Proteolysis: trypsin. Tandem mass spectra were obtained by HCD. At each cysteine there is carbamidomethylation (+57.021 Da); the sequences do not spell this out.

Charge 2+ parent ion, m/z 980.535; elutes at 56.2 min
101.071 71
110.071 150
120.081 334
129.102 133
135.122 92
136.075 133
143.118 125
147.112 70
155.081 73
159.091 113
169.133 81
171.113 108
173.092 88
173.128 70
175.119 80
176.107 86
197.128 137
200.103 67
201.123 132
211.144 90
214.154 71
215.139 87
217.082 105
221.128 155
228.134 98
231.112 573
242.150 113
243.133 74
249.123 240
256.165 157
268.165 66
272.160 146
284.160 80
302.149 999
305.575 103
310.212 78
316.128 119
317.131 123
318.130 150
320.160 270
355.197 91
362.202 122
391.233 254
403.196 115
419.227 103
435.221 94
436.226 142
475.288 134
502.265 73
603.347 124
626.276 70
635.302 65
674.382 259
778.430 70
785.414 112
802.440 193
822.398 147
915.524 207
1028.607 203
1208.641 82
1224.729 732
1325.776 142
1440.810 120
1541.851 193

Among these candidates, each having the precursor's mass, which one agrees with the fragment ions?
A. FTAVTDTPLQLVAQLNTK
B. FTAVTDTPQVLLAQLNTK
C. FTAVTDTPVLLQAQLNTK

Selected: C, FTAVTDTPVLLQAQLNTK. The counts of b and y ions that match are 13 for A, 13 for B and 16 for C.

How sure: 90%
Peak assignments: 147.112 -> y1, 362.202 -> y3, 475.288 -> y4, 603.347 -> y5, 674.382 -> y6, 802.440 -> y7, 915.524 -> y8, 1028.607 -> y9, 1224.729 -> y11, 1325.776 -> y12, 1440.810 -> y13, 1541.851 -> y14, 249.123 -> b2, 320.160 -> b3, 419.227 -> b4, 635.302 -> b6, 129.102 -> y1-H2O, 785.414 -> y7-NH3, 231.112 -> b2-H2O, 302.149 -> b3-H2O, 502.265 -> b5-H2O, 221.128 -> a2, 391.233 -> a4, 143.118 -> int. AV-CO, 155.081 -> int. TA-H2O, 169.133 -> int. PV-CO, 171.113 -> int. AV, 173.092 -> int. TA, 173.128 -> int. VT-CO, 197.128 -> int. PV, 200.103 -> int. QA, 201.123 -> int. VT, 214.154 -> int. LQ-CO, 217.082 -> int. TD, 228.134 -> int. LN, 242.150 -> int. LQ, 272.160 -> int. TAV, 310.212 -> int. PVL, 318.130 -> int. TDT, 101.071 -> imm(Q), 120.081 -> imm(F)